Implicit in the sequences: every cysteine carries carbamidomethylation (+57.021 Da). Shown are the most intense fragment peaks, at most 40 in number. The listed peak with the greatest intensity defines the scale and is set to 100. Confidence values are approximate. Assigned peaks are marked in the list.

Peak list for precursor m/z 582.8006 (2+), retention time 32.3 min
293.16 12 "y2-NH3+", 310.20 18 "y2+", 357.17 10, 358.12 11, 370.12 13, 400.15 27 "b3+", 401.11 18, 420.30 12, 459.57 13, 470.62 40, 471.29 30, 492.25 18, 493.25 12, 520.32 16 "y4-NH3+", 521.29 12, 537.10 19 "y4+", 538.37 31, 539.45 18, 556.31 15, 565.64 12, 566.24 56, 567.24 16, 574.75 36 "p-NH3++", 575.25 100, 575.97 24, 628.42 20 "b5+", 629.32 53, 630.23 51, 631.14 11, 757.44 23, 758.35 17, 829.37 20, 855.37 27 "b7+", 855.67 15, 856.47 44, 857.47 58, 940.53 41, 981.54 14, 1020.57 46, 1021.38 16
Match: RQDLDQVYK
Probability correct: 85%
Precursor mass error: -5.9 ppm; Share of listed intensity explained: 17%; Cleavages seen: 3 of 8; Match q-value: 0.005; Taxon: Prymnesium parvum

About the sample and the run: This one is from Prymnesium parvum. Sample details: strain: 12B1; material: lyophilized cell pellet; extract: tryptic peptides (urea/SDS lysate). Enzyme used for proteolysis: trypsin. MS instrument: Orbitrap Fusion | fragmentation: CID. Fragment tolerance: 0.5 m/z.